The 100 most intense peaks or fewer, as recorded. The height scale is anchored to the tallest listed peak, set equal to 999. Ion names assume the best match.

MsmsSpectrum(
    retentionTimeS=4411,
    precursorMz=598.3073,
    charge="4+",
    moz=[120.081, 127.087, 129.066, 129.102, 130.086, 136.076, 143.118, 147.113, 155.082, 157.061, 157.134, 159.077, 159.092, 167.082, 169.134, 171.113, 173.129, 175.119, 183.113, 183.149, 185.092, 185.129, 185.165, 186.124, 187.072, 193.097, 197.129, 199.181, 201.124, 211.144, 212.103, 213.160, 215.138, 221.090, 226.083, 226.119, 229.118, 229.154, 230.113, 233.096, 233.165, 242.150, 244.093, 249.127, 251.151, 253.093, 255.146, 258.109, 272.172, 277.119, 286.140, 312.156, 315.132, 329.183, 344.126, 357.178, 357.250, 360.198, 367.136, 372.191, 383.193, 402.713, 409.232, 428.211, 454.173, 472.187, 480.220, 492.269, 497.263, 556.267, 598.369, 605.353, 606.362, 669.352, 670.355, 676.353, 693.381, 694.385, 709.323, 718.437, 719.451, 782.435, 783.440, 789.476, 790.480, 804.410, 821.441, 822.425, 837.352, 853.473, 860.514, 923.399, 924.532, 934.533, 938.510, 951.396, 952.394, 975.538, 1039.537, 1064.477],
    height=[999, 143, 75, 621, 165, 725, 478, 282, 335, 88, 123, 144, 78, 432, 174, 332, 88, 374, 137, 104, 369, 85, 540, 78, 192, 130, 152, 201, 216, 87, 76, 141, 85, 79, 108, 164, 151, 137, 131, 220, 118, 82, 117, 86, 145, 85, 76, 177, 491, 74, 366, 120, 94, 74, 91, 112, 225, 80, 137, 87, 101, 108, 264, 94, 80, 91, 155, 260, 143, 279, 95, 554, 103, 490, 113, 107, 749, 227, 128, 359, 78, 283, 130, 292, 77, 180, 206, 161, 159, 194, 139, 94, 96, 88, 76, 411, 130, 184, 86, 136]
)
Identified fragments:
m/z 175.119: y1
m/z 272.172: y2
m/z 409.232: y3
m/z 556.267: y4
m/z 669.352: y5
m/z 782.435: y6
m/z 853.473: y7
m/z 1039.537: y9
m/z 255.146: y2-NH3
m/z 492.269: y4-CH4SO
m/z 605.353: y5-CH4SO
m/z 718.437: y6-CH4SO
m/z 789.476: y7-CH4SO
m/z 860.514: y8-CH4SO
m/z 975.538: y9-CH4SO
m/z 344.126: b3-H2O
m/z 472.187: b4-H2O
m/z 837.352: b7-H2O
m/z 951.396: b8-H2O
m/z 1064.477: b9-H2O
m/z 233.096: a2
m/z 606.362: y5-CH4SO iso1
m/z 670.355: y5 iso1
m/z 783.440: y6 iso1
m/z 790.480: y7-CH4SO iso1
m/z 952.394: b8-H2O iso1
Candidates, best first:
- EMTQLHDNIVGLDAAILM[Oxidation]HPR (prob. 90%)
Modifications: oxidation on M18 | Molecular formula: C102H168N30O32S2 | Mass error: +5.0 ppm | Intensity explained: 30% | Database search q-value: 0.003 | Neutral mass: 2389.200 Da | Order not fixed by the main ion series: E1-L12, D13-A14

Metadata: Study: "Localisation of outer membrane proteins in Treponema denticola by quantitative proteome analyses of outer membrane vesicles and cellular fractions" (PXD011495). Sample organism: Treponema denticola ATCC 35405. Conditions of this sample: strain: ATCC 35405. Cleavage enzyme: trypsin. The spectra come from Q Exactive, and fragmentation was by HCD.